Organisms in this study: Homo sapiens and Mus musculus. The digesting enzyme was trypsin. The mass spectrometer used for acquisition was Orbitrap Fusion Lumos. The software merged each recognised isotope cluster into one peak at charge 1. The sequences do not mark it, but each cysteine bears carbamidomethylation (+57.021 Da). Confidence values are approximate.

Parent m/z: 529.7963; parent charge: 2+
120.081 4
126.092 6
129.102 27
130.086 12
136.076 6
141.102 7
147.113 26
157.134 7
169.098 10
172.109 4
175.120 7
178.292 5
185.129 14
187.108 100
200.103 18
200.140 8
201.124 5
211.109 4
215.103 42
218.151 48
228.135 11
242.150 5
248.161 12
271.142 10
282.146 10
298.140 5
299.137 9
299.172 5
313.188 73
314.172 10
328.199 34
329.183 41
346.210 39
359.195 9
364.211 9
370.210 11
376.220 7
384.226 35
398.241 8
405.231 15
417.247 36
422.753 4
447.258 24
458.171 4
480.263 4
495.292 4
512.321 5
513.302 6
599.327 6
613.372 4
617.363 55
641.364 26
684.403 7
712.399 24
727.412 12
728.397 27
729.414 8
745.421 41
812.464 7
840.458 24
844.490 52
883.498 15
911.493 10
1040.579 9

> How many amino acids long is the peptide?
9 residues.

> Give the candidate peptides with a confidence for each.
1. DVVQK[Acetyl]AQTK: 0.90

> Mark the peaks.
126.092,imm(K(ac)-NH3)
129.102,y_1-H2O
130.086,y_1-NH3
147.113,y_1
187.108,a_2
215.103,b_2
248.161,y_2
314.172,b_3
359.195,y_3-NH3
364.211,y_6-H2O^2+
370.210,internal QK[Acetyl]A
376.220,y_3
398.241,internal VQK[Acetyl]
422.753,y_7^2+
447.258,y_4
617.363,y_5
727.412,y_6-H2O
728.397,y_6-NH3
745.421,y_6
844.490,y_7

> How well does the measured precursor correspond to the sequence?
The theoretical value, m/z 529.7957, yields a relative error of +1.2 ppm.

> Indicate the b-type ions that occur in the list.
b2 and b3.

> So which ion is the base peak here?
Peak m/z 187.108 -> a_2: the first 2 residues (DV), charge 1+, minus CO.